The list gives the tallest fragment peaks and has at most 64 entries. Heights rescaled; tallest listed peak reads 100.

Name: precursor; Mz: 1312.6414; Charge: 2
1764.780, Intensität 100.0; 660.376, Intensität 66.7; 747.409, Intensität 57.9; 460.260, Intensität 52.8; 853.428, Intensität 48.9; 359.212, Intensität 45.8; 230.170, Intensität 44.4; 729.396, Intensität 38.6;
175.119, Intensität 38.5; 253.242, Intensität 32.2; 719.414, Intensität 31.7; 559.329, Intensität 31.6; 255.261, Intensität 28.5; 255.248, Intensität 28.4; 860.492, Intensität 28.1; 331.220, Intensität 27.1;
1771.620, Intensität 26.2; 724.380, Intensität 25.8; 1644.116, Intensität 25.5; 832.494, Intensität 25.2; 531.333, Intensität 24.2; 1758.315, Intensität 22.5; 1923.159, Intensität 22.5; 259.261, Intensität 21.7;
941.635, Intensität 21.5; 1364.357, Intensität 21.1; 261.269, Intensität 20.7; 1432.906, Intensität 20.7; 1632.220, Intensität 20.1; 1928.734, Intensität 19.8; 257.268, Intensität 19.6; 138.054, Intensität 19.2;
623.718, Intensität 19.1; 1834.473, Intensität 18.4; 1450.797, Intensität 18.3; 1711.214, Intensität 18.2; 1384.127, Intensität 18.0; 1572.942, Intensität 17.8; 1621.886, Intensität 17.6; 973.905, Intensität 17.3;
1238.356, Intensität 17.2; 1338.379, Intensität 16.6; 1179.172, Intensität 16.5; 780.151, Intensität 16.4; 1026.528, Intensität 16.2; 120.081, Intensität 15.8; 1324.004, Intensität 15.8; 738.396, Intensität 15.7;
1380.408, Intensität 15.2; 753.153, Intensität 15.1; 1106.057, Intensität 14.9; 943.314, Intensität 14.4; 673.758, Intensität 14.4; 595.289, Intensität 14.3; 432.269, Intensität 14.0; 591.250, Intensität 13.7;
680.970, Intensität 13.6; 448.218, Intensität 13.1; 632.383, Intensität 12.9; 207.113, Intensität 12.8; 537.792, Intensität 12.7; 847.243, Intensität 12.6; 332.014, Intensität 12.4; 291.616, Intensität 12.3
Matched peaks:
immonium F: 120.081
y1+: 175.119
intact tag: 230.170
a1+: 331.220
b1+: 359.212
a2+: 432.269
b2+: 460.260
a3+: 531.333
b3+: 559.329
a4+: 632.383
b4+: 660.376
a5+: 719.414
y6+: 724.380
b5-H2O+: 729.396
b5+: 747.409
a6+: 832.494
y7+: 853.428
b6+: 860.492
y16+: 1764.780
Ranked matches:
  [TMT6plex]-ETVTSIPGSSFFSSDESFAMIR (high, 90%)
PTMs: a TMT 6/10/11-plex tag on the N-terminus; Calculated monoisotopic mass: 2623.2679 Da; Cleavages seen: 9 of 21; Protein match: Succinyl-CoA:3-ketoacid-coenzyme A transferase (MGAL_10B079611, A0A8B6FUS2); Protein positions: 371-392; Organism: Mytilus galloprovincialis; Residues the ladder does not order: P7-D15, S17-I21

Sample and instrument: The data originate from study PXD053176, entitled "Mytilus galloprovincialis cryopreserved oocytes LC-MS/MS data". Sample: Mytilus galloprovincialis. Conditions of this sample: material: oocytes; multiplexed conditions: seawater control, DMSO 1.5 M, ethylene glycol 1.5 M, each cryoprotectant with flash freezing or monitored slow freezing; fraction: 5. The proteins had been digested by trypsin. Measurements were performed with LTQ Orbitrap Elite as the instrument.